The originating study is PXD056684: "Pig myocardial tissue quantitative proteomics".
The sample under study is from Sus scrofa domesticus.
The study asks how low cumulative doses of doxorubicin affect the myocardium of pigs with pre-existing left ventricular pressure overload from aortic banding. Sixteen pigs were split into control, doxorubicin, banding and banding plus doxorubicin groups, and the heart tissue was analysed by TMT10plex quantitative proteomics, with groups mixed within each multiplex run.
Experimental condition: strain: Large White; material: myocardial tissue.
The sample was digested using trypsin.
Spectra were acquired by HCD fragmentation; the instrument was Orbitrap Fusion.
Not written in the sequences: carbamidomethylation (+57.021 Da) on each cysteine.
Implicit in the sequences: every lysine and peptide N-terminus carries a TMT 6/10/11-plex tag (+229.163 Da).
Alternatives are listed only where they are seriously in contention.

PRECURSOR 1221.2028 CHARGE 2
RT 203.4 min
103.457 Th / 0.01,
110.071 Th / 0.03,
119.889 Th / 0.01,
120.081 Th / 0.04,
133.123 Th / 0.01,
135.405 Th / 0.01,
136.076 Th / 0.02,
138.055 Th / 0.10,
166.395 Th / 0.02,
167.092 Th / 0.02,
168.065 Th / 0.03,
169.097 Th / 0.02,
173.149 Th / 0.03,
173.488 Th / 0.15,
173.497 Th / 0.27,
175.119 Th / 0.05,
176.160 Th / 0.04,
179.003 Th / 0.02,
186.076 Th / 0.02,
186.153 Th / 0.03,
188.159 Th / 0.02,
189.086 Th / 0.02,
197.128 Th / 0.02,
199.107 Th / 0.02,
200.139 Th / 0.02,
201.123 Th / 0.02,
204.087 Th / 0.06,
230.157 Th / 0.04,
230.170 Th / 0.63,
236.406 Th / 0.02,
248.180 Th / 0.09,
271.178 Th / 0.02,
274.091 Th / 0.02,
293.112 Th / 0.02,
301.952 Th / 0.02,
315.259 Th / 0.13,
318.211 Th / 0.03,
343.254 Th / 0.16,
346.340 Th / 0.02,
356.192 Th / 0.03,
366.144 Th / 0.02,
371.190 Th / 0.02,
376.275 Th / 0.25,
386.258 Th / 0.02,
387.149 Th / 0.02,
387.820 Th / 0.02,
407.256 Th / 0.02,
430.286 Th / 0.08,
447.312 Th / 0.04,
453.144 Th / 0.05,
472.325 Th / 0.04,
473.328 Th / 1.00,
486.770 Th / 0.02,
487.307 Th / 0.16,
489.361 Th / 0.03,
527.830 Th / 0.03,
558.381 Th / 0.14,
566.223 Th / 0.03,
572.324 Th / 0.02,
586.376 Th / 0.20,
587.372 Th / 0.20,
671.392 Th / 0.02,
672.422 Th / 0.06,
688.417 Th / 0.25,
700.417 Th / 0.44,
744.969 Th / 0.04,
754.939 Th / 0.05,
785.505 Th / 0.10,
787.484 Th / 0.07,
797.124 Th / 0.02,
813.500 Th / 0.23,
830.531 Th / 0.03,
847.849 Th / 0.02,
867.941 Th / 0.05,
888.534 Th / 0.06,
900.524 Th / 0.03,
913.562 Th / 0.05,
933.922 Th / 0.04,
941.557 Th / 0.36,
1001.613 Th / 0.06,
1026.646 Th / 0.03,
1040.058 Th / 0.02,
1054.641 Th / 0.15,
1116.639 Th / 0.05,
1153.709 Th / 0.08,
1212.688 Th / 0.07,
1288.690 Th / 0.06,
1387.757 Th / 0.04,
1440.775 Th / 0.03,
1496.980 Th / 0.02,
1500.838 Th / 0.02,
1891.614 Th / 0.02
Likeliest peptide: LSGVNIQIVGDDLTVTNPK
Match probability: 99%
Modified residues: only the fixed ones | Monoisotopic mass: 2440.3943 Da | Intensity explained: 72% | Neutral mass: 2440.391 Da | Stretches of unproven order: G10-D11
Interpreted peaks:
- 201.12: int(TV)
- 230.17: tag ion
- 315.26: a1
- 343.25: b1
- 356.19: int(NIQ)
- 376.28: y1
- 387.15: int(VGDD)
- 430.29: b2
- 473.33: y2
- 487.31: b3
- 558.38: a4
- 586.38: b4
- 587.37: y3
- 671.39: y4-NH3
- 672.42: a5
- 688.42: y4
- 700.42: b5
- 785.51: a6
- 787.48: y5
- 813.50: b6
- 888.53: y6
- 913.56: a7
- 941.56: b7
- 1001.61: y7
- 1026.65: a8
- 1054.64: b8
- 1116.64: y8
- 1153.71: b9
- 1212.69: prec-NH3++
- 1288.69: y10
- 1387.76: y11
- 1440.78: b12
- 1500.84: y12